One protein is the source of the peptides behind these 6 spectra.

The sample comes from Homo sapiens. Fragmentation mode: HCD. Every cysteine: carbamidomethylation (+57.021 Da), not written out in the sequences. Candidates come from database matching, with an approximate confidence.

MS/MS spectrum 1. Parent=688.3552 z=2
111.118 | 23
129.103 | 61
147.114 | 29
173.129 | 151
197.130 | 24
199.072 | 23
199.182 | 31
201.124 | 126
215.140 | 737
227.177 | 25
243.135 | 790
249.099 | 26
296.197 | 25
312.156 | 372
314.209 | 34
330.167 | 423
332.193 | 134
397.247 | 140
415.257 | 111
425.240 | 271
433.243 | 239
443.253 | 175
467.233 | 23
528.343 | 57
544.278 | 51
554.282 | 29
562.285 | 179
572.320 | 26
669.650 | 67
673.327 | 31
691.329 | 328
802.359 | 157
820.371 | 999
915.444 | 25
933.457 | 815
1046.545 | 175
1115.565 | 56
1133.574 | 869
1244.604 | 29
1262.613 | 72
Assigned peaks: {"y1-H2O": 129.103, "y1": 147.114, "internal SL-CO": 173.129, "internal LI-CO": 199.182, "internal SL": 201.124, "a2": 215.140, "internal LI": 227.177, "b2": 243.135, "internal SLI-H2O": 296.197, "b3-H2O": 312.156, "internal SLI": 314.209, "b3": 330.167, "y3": 332.193, "a4": 415.257, "b4-H2O": 425.240, "y4": 433.243, "b4": 443.253, "y8++": 467.233, "y5-H2O": 544.278, "y5": 562.285, "y6": 691.329, "y7-H2O": 802.359, "y7": 820.371, "y8-H2O": 915.444, "y8": 933.457, "y9": 1046.545, "y10-H2O": 1115.565, "y10": 1133.574, "y11-H2O": 1244.604, "y11": 1262.613}
Peptide call: LESLIEEETGQK (prob. 99%)

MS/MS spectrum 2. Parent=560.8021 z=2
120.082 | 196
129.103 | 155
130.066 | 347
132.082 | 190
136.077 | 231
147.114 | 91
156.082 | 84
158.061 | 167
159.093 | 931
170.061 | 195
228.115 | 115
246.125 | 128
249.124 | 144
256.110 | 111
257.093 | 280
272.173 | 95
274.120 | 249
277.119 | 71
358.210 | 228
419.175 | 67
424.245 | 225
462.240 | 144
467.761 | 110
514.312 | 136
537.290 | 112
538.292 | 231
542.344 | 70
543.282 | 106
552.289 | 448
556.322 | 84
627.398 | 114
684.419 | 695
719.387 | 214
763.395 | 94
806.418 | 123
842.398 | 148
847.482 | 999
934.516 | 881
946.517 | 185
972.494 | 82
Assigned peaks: {"y1-H2O": 129.103, "imm Y": 136.077, "y1": 147.114, "imm W": 159.093, "a2": 246.125, "b2-H2O": 256.110, "b2": 274.120, "y4": 358.210, "b3-H2O": 419.175, "y8++": 424.245, "y9++": 467.761, "y5": 514.312, "parent-NH3++": 552.289, "y6": 627.398, "y7": 684.419, "b6": 763.395, "y8": 847.482, "y9": 934.516}
Peptide call: WSYGLRPGGK (prob. 99%)

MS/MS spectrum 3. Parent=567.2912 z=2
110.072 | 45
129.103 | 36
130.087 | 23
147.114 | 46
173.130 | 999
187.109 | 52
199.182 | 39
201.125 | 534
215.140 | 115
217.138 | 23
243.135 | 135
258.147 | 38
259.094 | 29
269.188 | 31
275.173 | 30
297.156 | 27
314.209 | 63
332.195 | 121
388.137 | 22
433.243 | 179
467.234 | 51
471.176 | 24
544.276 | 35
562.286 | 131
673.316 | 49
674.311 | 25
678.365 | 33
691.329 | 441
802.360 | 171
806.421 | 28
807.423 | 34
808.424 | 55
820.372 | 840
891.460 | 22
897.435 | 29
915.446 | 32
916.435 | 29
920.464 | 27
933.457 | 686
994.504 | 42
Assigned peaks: {"y1-H2O": 129.103, "y1-NH3": 130.087, "y1": 147.114, "a2": 173.130, "b2": 201.125, "internal IE-CO": 215.140, "internal IE": 243.135, "y2-NH3": 258.147, "internal EE": 259.094, "y2": 275.173, "b3": 314.209, "y3": 332.195, "internal EEE": 388.137, "y4": 433.243, "y8++": 467.234, "y5-H2O": 544.276, "y5": 562.286, "y6-H2O": 673.316, "y6": 691.329, "y7-H2O": 802.360, "y7": 820.372, "y8-H2O": 915.446, "y8-NH3": 916.435, "y8": 933.457}
Peptide call: SLIEEETGQK (prob. 99%)

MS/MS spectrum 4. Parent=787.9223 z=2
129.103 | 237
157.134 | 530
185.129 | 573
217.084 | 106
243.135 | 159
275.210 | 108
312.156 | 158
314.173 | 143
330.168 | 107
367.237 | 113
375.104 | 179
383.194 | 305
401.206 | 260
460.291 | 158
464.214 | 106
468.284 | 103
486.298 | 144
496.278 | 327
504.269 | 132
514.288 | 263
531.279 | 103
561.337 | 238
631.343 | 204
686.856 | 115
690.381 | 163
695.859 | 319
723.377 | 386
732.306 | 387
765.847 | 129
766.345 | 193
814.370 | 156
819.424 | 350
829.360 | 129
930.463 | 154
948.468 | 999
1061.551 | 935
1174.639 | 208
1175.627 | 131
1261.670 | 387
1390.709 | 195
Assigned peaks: {"y1-H2O": 129.103, "a2": 157.134, "b2": 185.129, "internal ES": 217.084, "internal LE": 243.135, "y2": 275.210, "internal LES-H2O": 312.156, "b3": 314.173, "internal LES": 330.168, "b4-H2O": 383.194, "b4": 401.206, "y4": 460.291, "a5": 486.298, "b5-H2O": 496.278, "b5": 514.288, "y9++": 531.279, "y5": 561.337, "y11++": 631.343, "y12-H2O++": 686.856, "y6": 690.381, "y12++": 695.859, "y7": 819.424, "y8-H2O": 930.463, "y8": 948.468, "y9": 1061.551, "y10": 1174.639, "y11": 1261.670, "y12": 1390.709}
Peptide call: ALESLIEEETGQKK (prob. 99%)

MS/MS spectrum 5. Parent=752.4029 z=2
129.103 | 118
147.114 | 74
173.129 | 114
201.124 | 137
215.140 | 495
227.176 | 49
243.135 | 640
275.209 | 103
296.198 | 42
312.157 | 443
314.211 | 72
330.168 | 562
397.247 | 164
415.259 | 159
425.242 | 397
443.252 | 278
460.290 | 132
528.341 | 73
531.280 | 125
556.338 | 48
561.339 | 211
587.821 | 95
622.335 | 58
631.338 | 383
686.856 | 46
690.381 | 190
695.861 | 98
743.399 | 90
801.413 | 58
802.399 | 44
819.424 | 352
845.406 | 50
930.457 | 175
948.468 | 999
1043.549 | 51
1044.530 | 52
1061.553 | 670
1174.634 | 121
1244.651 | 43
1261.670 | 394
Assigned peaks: {"y1-H2O": 129.103, "y1": 147.114, "internal SL-CO": 173.129, "internal SL": 201.124, "a2": 215.140, "internal LI": 227.176, "b2": 243.135, "y2": 275.209, "internal SLI-H2O": 296.198, "b3-H2O": 312.157, "internal SLI": 314.211, "b3": 330.168, "a4": 415.259, "b4-H2O": 425.242, "b4": 443.252, "y4": 460.290, "a5": 528.341, "y9++": 531.280, "b5": 556.338, "y5": 561.339, "y10++": 587.821, "y11-H2O++": 622.335, "y11++": 631.338, "y12-H2O++": 686.856, "y6": 690.381, "y12++": 695.861, "parent-H2O++": 743.399, "y7-H2O": 801.413, "y7-NH3": 802.399, "y7": 819.424, "y8-H2O": 930.457, "y8": 948.468, "y9-H2O": 1043.549, "y9": 1061.553, "y10": 1174.634, "y11-NH3": 1244.651, "y11": 1261.670}
Peptide call: LESLIEEETGQKK (prob. 99%)

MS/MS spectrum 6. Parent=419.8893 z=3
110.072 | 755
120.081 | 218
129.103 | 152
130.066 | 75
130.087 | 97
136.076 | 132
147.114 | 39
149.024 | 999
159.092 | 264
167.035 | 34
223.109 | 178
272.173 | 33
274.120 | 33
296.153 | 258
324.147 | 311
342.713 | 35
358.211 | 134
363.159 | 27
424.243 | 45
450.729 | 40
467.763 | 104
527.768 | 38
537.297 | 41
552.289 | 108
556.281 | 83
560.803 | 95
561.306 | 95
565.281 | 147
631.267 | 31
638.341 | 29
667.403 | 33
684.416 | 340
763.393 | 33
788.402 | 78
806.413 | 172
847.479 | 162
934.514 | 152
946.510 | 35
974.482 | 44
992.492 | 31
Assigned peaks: {"imm H": 110.072, "y1-H2O": 129.103, "y1-NH3": 130.087, "imm Y": 136.076, "y1": 147.114, "imm W": 159.092, "internal WS": 274.120, "a2": 296.153, "b2": 324.147, "y7++": 342.713, "y4": 358.211, "y8++": 424.243, "b7++": 450.729, "y9++": 467.763, "b9++": 527.768, "y10-NH3++": 552.289, "b10++": 556.281, "y10++": 560.803, "y10++ 13C": 561.306, "b5": 631.267, "y7": 684.416, "y8": 847.479, "y9": 934.514}
Peptide call: HWSYGLRPGGK (prob. 99%)

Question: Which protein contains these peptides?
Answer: Progonadoliberin-1 (GNRH1, P01148).

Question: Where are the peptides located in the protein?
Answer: HWSYGLRPGGK (25-35), WSYGLRPGGK (26-35), ALESLIEEETGQKK (78-91), LESLIEEETGQK (79-90), LESLIEEETGQKK (79-91), SLIEEETGQK (81-90).

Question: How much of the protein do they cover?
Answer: In residues: 25 of 92, or 27%.